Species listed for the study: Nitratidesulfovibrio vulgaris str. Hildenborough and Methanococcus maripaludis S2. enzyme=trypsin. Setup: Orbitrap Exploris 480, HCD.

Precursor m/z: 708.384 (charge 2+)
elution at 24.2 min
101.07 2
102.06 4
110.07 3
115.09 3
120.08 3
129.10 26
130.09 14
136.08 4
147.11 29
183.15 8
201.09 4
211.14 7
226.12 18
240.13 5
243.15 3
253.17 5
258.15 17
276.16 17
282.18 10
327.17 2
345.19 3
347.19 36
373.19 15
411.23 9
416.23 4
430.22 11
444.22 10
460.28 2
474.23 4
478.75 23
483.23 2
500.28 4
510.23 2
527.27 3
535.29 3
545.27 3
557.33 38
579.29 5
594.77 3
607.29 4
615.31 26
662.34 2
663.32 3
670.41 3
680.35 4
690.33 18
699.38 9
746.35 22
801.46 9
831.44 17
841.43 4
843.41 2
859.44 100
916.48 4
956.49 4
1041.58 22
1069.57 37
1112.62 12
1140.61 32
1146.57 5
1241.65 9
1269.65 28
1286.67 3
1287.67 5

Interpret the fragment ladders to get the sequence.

With m/z 708.384 and charge 2+, the precursor has a neutral mass of 1414.753 Da.

y series from the C-terminal end, starting value H2O + H+ (19.018):
y1 147.11: +128.09 = K
y2 276.16: +129.05 = E
y3 347.19: +71.03 = A
y4 460.28: +113.09 = L/I
y5 557.33: +97.05 = P
y6 670.41: +113.08 = L/I
y7 801.46: +131.05 = M
y8 916.48: +115.02 = D
y10 1146.57: +230.09 = a mass that would fit E + T, or M + V
From the end of the y ladder to the whole peptide (MH+): 269.19 = a mass that would fit L/I + R

Reading the b ions from the N-terminus, with a proton (1.007) as the start:
b ion 500.28: +499.27 = a gap of unknown composition
b ion 615.31: +115.03 = D
b ion 746.35: +131.04 = M
b ion 859.44: +113.09 = L/I
b ion 956.49: +97.05 = P
b ion 1069.57: +113.08 = L/I
b ion 1140.61: +71.04 = A
b ion 1269.65: +129.04 = E
What is left from the last b ion to MH+ less water: 128.10 = K

From these steps alone: [269.19 Da][230.09 Da]DMLPLAEK. L stands for leucine or isoleucine, which have the same mass.

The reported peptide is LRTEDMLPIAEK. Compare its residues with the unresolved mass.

269.19 Da is LR, whose residues add up to 269.185.
230.09 Da is TE, whose residues add up to 230.090.
Whole peptide: calculated 1414.749 Da, measured 1414.753.

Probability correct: 0.99
Matched peaks: 859.44 is b7, 557.33 is y5, 1069.57 is b9, 347.19 is y3, 1140.61 is b10, 147.11 is y1, 1269.65 is b11, 129.10 is y1-18, 615.31 is b5, 478.75 is b8^2+, 746.35 is b6, 1041.58 is a9, 258.15 is y2-18, 831.44 is a7, 276.16 is y2, 130.09 is y1-17, 1112.62 is a10, 430.22 is b7^2+, 282.18 is PIA internal, 699.38 is precursor-18^2+, 801.46 is y7, 1241.65 is a11, 411.23 is PIAE internal, 183.15 is LP-28 internal, 211.14 is LP internal, 1146.57 is y10, 253.17 is b2-17, 102.06 is Imm-E, 500.28 is b4, 956.49 is b8, 201.09 is AE internal, 916.48 is y8, 841.43 is b7-18, 670.41 is y6, 535.29 is b9^2+, 460.28 is y4